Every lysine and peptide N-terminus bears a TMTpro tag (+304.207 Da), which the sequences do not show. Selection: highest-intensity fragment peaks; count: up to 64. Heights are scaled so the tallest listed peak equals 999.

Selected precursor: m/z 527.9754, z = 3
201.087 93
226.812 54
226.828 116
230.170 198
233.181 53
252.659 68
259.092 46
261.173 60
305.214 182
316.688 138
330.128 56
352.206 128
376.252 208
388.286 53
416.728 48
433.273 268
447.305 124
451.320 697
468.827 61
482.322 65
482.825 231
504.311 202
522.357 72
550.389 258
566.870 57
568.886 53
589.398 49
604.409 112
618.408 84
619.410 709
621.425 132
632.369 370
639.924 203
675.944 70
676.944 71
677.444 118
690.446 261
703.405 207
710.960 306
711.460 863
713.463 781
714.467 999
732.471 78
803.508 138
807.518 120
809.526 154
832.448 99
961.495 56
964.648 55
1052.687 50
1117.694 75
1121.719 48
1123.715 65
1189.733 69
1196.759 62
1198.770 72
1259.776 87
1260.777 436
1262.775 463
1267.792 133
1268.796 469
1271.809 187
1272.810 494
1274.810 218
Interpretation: QAQAEEAVK - very strong, 99%
Molecular formula: C56[13C]14H118N14[15N]4O22
Calculated monoisotopic mass: 1580.9019 Da
Precursor mass error: +1.5 ppm
Explained intensity: 20%
Order not shown by the fragments: none
Fragment matches:
201.087 93 ?
226.812 54 ?
226.828 116 ?
230.170 198 ?
233.181 53 ?
252.659 68 ?
259.092 46 ?
261.173 60 ?
305.214 182 intact tag
316.688 138 ?
330.128 56 ?
352.206 128 ?
376.252 208 ?
388.286 53 ?
416.728 48 ?
433.273 268 b1
447.305 124 ?
451.320 697 y1
468.827 61 ?
482.322 65 ?
482.825 231 ?
504.311 202 b2
522.357 72 ?
550.389 258 y2
566.870 57 ?
568.886 53 ?
589.398 49 ?
604.409 112 ?
618.408 84 ?
619.410 709 ?
621.425 132 y3
632.369 370 b3
639.924 203 ?
675.944 70 ?
676.944 71 ?
677.444 118 ?
690.446 261 ?
703.405 207 b4
710.960 306 ?
711.460 863 ?
713.463 781 ?
714.467 999 ?
732.471 78 ?
803.508 138 ?
807.518 120 ?
809.526 154 ?
832.448 99 b5
961.495 56 b6
964.648 55 ?
1052.687 50 ?
1117.694 75 ?
1121.719 48 ?
1123.715 65 ?
1189.733 69 ?
1196.759 62 ?
1198.770 72 ?
1259.776 87 ?
1260.777 436 ?
1262.775 463 ?
1267.792 133 ?
1268.796 469 ?
1271.809 187 ?
1272.810 494 ?
1274.810 218 ?

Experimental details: Proteolysis: trypsin. The spectra were recorded on Orbitrap Fusion Lumos.